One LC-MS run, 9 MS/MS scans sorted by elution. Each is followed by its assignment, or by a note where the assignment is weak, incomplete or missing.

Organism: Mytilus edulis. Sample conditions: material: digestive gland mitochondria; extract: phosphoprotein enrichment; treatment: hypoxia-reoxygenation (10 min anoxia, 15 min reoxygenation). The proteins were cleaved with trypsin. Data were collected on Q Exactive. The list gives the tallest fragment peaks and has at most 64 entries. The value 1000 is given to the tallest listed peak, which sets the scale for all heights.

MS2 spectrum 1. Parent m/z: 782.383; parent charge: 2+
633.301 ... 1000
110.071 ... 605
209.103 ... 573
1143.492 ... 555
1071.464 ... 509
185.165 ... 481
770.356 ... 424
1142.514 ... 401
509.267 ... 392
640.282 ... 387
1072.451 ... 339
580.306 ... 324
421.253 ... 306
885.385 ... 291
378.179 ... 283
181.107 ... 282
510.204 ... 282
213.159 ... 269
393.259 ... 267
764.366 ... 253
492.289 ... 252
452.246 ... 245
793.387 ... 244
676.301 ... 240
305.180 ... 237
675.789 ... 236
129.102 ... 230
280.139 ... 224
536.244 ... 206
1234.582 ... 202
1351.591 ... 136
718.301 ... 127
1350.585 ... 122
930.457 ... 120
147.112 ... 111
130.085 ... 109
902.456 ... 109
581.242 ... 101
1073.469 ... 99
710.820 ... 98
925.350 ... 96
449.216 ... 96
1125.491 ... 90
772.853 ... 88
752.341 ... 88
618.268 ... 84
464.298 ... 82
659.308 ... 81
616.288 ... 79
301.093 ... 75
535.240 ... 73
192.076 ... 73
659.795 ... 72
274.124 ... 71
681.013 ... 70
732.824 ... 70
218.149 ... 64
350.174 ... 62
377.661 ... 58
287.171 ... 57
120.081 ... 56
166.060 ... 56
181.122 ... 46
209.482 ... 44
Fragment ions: 147.112 [y1 +K], 218.149 [y2 +A], 378.179 [y3 +C[Carbamidomethyl]], 449.216 [y4 +A], 536.244 [y5 +S], 633.301 [y6 +P], 770.356 [y7 +H], 885.385 [y8 +D], 1071.464 [y9 +W], 1142.514 [y10 +A], 640.282 [y11 2+ +H], 1350.585 [y12 +A], 213.159 [b2 +VI], 421.253 [b4 +AH], 492.289 [b5 +A], 793.387 [b7 +WD], 930.457 [b8 +H], 129.102 [y1-H2O], 130.085 [y1-NH3], 752.341 [y7-H2O], 185.165 [a2], 393.259 [a4], 464.298 [a5], 902.456 [a8], 181.107 [AH-CO internal], 209.103 [AH internal], 280.139 [AHA internal], 510.204 [HAWD internal], 110.071 [H immonium], 1351.591 [y12 isotope]
Sequence: VIAHAWDHPSAC[Carbamidomethyl]AK at M+1
ID confidence: 99%
Lower-ranked matches: none
PTMs: carbamidomethylation on C12; Formula: C69H103N21O19S; Source protein: pyruvate carboxylase (MEDL_25754, A0A8S3RTJ0); Position in protein: 444-457; Observed mass: 1562.751 Da (M+1 peak); Order not shown by the fragments: V1-I2

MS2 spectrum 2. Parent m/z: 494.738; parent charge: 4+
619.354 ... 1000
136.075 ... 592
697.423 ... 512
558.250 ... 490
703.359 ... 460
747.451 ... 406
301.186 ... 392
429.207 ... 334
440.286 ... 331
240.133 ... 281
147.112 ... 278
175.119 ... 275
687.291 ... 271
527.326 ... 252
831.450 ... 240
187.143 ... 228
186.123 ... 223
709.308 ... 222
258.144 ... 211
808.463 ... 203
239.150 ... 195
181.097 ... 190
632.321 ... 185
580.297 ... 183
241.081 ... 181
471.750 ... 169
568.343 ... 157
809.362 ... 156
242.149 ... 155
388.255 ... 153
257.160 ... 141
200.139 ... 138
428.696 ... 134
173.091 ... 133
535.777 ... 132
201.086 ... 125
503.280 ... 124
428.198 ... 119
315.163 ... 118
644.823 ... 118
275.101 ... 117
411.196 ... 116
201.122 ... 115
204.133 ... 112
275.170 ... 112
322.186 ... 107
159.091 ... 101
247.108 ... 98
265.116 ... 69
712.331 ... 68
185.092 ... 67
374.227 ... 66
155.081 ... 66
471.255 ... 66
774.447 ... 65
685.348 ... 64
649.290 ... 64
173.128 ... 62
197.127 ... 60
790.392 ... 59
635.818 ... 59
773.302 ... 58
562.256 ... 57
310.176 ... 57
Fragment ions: 147.112 [y1 +K], 275.170 [y2 +Q], 388.255 [y3 +L], 503.280 [y4 +D], 632.321 [y5 +E], 703.359 [y6 +A], 831.450 [y7 +K], 580.297 [y10 2+ +AEQ], 644.823 [y11 2+ +E], 200.139 [b2 +KA], 315.163 [b3 +D], 429.207 [b5 +GG], 558.250 [b6 +E], 687.291 [b7 +E], 257.160 [y2-H2O], 258.144 [y2-NH3], 685.348 [y6-H2O], 471.255 [y8-H2O 2+], 471.750 [y8-NH3 2+], 535.777 [y9-H2O 2+], 635.818 [y11-H2O 2+], 411.196 [b5-H2O]
Sequence: KADGGEEEAEQKAEDLQK at M+1
ID confidence: 99%
Lower-ranked matches: none
PTMs: none; Formula: C80H131N23O35; Observed mass: 1974.923 Da (M+1 peak); Order not shown by the fragments: K1-A2, A9-Q11

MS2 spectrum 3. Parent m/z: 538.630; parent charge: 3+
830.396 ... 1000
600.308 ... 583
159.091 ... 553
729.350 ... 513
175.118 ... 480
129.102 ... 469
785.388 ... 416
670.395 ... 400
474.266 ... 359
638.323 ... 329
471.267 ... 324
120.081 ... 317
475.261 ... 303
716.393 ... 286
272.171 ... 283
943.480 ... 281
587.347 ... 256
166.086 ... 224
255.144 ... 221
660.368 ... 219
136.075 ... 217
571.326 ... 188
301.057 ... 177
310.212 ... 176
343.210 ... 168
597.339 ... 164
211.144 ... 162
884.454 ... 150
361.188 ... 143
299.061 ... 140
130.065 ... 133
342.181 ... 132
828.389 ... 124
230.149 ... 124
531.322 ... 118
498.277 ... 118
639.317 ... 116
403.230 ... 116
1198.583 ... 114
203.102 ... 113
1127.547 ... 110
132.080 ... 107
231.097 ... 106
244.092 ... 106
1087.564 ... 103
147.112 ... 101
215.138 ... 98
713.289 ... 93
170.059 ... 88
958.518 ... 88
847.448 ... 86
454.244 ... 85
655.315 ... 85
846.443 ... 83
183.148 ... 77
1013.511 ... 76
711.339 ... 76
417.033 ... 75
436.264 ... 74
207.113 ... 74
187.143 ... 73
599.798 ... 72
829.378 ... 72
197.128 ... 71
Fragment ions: 175.118 [y1 +R], 272.171 [y2 +P], 343.210 [y3 +A], 471.267 [y4 +Q], 600.308 [y5 +E], 729.350 [y6 +E], 830.396 [y7 +T], 943.480 [y8 +I], 230.149 [b2 +TK], 361.188 [b3 +M], 571.326 [b5 +PL], 670.395 [b6 +V], 255.144 [y2-NH3], 454.244 [y4-NH3], 711.339 [y6-H2O], 498.277 [b9-H2O 2+], 310.212 [PLV internal], 342.181 [MPL internal]
Sequence: TKMPLVITEEQAPR at M+1
ID confidence: 99%
Lower-ranked matches: none
PTMs: none; Formula: C70H121N19O22S; Source protein: NCAM (MEDL_9544, A0A8S3QLI7); Position in protein: 109-122; Observed mass: 1612.868 Da (M+1 peak); Order not shown by the fragments: T1-K2, P4-L5

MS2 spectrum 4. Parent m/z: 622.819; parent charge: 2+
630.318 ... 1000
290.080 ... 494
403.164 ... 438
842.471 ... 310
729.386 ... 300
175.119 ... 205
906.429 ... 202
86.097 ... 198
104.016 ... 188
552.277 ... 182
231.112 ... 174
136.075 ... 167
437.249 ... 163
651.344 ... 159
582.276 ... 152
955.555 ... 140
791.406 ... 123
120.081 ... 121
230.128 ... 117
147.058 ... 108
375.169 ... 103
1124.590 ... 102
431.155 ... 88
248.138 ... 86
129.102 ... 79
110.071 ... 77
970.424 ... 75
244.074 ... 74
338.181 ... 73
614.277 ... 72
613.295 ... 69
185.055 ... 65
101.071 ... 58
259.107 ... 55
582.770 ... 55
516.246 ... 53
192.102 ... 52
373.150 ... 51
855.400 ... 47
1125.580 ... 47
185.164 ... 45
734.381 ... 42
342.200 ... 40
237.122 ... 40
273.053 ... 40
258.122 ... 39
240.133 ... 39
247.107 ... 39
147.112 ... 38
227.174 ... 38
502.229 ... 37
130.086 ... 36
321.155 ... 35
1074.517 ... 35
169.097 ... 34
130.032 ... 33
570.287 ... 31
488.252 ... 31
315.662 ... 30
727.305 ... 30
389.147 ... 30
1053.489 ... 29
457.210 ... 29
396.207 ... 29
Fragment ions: 175.119 [y1 +R], 630.318 [y6], 315.662 [y6 2+], 729.386 [y7 +V], 842.471 [y8 +L], 955.555 [y9 +I], 290.080 [b2 +C[Propionamide]D], 403.164 [b3 +I], 516.246 [b4 +L], 613.295 [y6-NH3], 147.058 [a1], 375.169 [a3], 488.252 [a4], 169.097 [PA internal], 227.174 [IL internal], 240.133 [PAA internal], 342.200 [DIL internal], 86.097 [L/I immonium]
Sequence: C[Propionamide]DILVPAASER
ID confidence: 65%
Lower-ranked matches: other (35%)
Observed mass: 1243.623 Da

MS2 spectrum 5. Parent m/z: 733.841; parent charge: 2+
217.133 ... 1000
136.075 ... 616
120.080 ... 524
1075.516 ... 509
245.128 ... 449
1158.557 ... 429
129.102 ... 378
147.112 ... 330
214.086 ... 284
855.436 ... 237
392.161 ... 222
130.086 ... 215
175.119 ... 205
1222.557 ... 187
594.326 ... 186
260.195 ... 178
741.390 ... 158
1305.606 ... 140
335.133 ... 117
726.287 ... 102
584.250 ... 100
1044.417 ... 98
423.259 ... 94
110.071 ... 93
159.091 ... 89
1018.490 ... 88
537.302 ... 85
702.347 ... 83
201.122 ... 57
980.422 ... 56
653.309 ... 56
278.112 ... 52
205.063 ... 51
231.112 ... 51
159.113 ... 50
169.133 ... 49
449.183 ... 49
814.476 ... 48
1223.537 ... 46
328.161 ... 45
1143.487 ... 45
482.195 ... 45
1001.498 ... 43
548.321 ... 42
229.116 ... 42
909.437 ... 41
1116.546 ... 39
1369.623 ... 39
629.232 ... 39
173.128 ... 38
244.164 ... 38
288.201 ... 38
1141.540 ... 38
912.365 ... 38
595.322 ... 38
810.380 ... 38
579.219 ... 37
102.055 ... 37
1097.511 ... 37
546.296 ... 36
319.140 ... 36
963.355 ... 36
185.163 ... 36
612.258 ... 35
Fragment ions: 147.112 [y1 +K], 260.195 [y2 +L], 423.259 [y3 +Y], 537.302 [y4 +N], 594.326 [y5 +G], 741.390 [y6 +F], 855.436 [y7 +N], 1018.490 [y8 +Y], 1075.516 [y9 +G], 1222.557 [y10 +M[Oxidation]], 1369.623 [y11 +F], 245.128 [b2 +PF], 392.161 [b3 +M[Oxidation]], 449.183 [b4 +G], 612.258 [b5 +Y], 726.287 [b6 +N], 1044.417 [b9 +FGN], 129.102 [y1-H2O], 130.086 [y1-NH3], 1158.557 [y10-CH4SO], 912.365 [b8-H2O], 980.422 [b9-CH4SO], 1143.487 [b10-CH4SO], 217.133 [a2], 584.250 [a5], 205.063 [M[Oxidation]G internal], 278.112 [YN internal], 319.140 [NFG internal], 335.133 [GYN internal], 120.080 [F immonium], 136.075 [Y immonium]
Sequence: PFM[Oxidation]GYNFGNYLK
ID confidence: 99%
Lower-ranked matches: none
PTMs: oxidation on M3; Formula: C70H95N15O18S; Source protein: phosphoenolpyruvate carboxykinase (GTP) (MEDL_62370, A0A8S3UYT5); Position in protein: 507-518; Observed mass: 1465.667 Da; Order not shown by the fragments: none

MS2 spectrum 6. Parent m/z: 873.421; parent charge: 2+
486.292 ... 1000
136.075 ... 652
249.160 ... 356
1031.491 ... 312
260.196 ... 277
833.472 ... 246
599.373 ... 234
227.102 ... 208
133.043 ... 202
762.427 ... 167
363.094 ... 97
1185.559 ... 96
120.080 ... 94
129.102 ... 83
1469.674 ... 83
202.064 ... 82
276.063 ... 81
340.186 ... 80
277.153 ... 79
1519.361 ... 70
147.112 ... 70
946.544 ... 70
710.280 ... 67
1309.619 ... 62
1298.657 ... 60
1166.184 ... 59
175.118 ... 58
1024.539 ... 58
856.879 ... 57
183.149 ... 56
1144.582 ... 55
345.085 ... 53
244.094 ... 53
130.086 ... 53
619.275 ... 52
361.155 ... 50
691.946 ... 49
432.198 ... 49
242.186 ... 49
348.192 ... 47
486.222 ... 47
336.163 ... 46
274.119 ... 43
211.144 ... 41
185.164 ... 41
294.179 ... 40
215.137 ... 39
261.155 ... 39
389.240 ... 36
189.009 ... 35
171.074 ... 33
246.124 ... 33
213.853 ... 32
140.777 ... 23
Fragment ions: 147.112 [y1 +K], 260.196 [y2 +I], 389.240 [y3 +E], 486.292 [y4 +P], 599.373 [y5 +L], 762.427 [y6 +Y], 833.472 [y7 +A], 946.544 [y8 +I], 277.153 [b2 +YL], 129.102 [y1-H2O], 130.086 [y1-NH3], 242.186 [y2-H2O], 249.160 [a2], 183.149 [LP-CO internal], 211.144 [LP internal], 227.102 [PE internal], 246.124 [LC[Carbamidomethyl]-CO internal], 274.119 [LC[Carbamidomethyl] internal], 276.063 [C[Carbamidomethyl]D internal], 340.186 [LPE internal], 345.085 [C[Carbamidomethyl]DS-H2O internal], 348.192 [IAY internal], 361.155 [SC[Carbamidomethyl]I internal], 363.094 [C[Carbamidomethyl]DS internal], 133.043 [C(cam) immonium], 136.075 [Y immonium]
Sequence: YLC[Carbamidomethyl]DSC[Carbamidomethyl]IAYLPEIK at M+1
ID confidence: 99%
Lower-ranked matches: none
PTMs: carbamidomethylation on C3 and carbamidomethylation on C6; Formula: C78H121N17O24S2; Observed mass: 1744.827 Da (M+1 peak); Order not shown by the fragments: Y1-L2, C3-C6

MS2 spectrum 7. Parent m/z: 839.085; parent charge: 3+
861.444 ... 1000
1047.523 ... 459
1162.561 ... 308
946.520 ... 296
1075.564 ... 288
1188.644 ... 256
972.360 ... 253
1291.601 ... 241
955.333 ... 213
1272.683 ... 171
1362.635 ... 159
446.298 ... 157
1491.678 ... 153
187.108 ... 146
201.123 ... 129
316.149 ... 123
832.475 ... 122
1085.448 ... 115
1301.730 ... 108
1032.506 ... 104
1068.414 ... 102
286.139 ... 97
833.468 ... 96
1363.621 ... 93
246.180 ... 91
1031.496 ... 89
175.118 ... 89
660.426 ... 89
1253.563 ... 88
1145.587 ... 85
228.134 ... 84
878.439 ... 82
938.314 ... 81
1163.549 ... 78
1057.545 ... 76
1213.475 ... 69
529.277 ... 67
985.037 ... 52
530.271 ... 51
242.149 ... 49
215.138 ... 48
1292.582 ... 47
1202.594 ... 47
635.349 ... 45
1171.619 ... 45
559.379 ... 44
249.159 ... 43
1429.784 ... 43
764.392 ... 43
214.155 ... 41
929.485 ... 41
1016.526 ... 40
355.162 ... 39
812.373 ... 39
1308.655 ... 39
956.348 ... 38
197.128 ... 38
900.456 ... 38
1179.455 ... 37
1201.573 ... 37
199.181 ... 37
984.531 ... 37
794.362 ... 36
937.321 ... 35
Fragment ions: 246.180 [y2 +VK], 446.298 [y4 +SI], 559.379 [y5 +L], 660.426 [y6 +T], 832.475 [y8 +GD], 946.520 [y9 +N], 1075.564 [y10 +E], 1188.644 [y11 +L], 1301.730 [y12 +I], 1429.784 [y13 +Q], 228.134 [b2 +IN], 972.360 [b9], 1085.448 [b10 +I], 215.138 [y4-NH3 2+], 929.485 [y9-NH3], 1057.545 [y10-H2O], 529.277 [y10-H2O 2+], 1171.619 [y11-NH3], 955.333 [b9-NH3], 1068.414 [b10-NH3]
Sequence: INNNDDDGNIQILENGDTLSIVK at M+1
ID confidence: 99%
Lower-ranked matches: none
PTMs: none; Formula: C104H172N30O42; Source protein: NRCAM (MEDL_64353, A0A8S3VCR4); Position in protein: 634-656; Observed mass: 2514.233 Da (M+1 peak); Order not shown by the fragments: I1-N2, N3-N9, G16-D17, S20-I21, V22-K23

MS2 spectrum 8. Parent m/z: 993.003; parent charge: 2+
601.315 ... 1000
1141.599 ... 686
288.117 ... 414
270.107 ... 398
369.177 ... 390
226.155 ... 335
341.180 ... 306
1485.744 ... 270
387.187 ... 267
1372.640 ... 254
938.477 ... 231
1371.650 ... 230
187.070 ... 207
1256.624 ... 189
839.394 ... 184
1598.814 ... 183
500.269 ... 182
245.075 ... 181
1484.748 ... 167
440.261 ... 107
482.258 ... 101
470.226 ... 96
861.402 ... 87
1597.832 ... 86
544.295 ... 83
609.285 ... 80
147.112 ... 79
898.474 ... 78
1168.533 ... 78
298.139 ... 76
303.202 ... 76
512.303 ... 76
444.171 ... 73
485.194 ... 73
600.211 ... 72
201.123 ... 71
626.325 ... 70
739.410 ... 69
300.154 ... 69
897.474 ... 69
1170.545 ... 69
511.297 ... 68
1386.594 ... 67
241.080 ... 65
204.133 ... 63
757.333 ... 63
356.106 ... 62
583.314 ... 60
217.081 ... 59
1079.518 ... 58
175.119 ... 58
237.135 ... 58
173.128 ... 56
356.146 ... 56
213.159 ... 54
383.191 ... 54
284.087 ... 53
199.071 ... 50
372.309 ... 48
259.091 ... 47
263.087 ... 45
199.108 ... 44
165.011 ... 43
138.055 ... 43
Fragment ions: 147.112 [y1 +K], 204.133 [y2 +G], 303.202 [y3 +V], 440.261 [y4 +H], 511.297 [y5 +A], 626.325 [y6 +D], 739.410 [y7 +L], 897.474 [y9 +SA], 1141.599 [y11 +PF], 1256.624 [y12 +D], 1371.650 [y13 +D], 1484.748 [y14 +L], 1597.832 [y15 +L], 187.070 [b2 +AD], 288.117 [b3 +T], 387.187 [b4 +V], 500.269 [b5 +L], 270.107 [b3-H2O], 369.177 [b4-H2O], 482.258 [b5-H2O], 173.128 [TV-CO internal], 199.071 [DT-H2O internal], 201.123 [TV internal], 213.159 [VL internal], 217.081 [DT internal], 237.135 [HV internal], 300.154 [ALD internal], 512.303 [y5 isotope], 898.474 [y9 isotope], 1485.744 [y14 isotope]
Sequence: ADTVLLDDPFSALDAHVGK at M+1
ID confidence: 99%
Lower-ranked matches: none
PTMs: none; Formula: C88H138N22O30; Source protein: ABCC9 (MEDL_63828, A0A8S3VBW3); Position in protein: 838-856; Observed mass: 1983.991 Da (M+1 peak); Order not shown by the fragments: A1-D2, P9-F10, S11-A12

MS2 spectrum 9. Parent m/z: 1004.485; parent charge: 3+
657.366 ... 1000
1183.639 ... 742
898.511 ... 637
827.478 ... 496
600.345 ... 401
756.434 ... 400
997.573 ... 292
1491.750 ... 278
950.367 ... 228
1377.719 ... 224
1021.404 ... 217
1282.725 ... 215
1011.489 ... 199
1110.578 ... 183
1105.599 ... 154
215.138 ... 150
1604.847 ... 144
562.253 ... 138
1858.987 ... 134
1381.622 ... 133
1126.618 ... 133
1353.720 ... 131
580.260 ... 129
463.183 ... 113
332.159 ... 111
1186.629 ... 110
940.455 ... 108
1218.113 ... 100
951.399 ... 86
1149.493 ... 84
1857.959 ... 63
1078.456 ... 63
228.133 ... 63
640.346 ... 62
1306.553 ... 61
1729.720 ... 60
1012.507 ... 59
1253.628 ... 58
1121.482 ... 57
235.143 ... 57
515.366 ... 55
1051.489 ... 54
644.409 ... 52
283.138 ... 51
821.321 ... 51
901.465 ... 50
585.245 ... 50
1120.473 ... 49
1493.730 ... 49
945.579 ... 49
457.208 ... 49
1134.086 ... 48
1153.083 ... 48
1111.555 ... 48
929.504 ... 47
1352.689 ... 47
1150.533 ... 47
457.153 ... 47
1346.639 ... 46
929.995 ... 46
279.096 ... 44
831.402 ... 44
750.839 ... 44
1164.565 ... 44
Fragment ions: 600.345 [y6], 657.366 [y7 +G], 756.434 [y8 +V], 827.478 [y9 +A], 898.511 [y10 +A], 997.573 [y11 +V], 1126.618 [y12 +E], 1183.639 [y13 +G], 1282.725 [y14 +V], 279.096 [b2 +YD], 580.260 [b5 +TTV], 1164.565 [b10], 1381.622 [b12 +C[Carbamidomethyl]G], 640.346 [y7-NH3], 463.183 [b4-H2O], 562.253 [b5-H2O], 1306.553 [b11-H2O], 228.133 [AVG internal], 283.138 [GPGA internal], 457.208 [PPFD internal]
Sequence: YDTTVKPPFDC[Carbamidomethyl]GFEAVGEVAAVGPGASLR at M+1
ID confidence: 90%
Lower-ranked matches: none
PTMs: carbamidomethylation on C11; Formula: C134H204N34O43S; Source protein: PTGR3 (MEDL_757, A0A8S3PQQ4); Position in protein: 62-90; Observed mass: 3010.433 Da (M+1 peak); Order not shown by the fragments: Y1-D2, T3-V5, K6-D10, C11-G12, F13-A15, P24-R29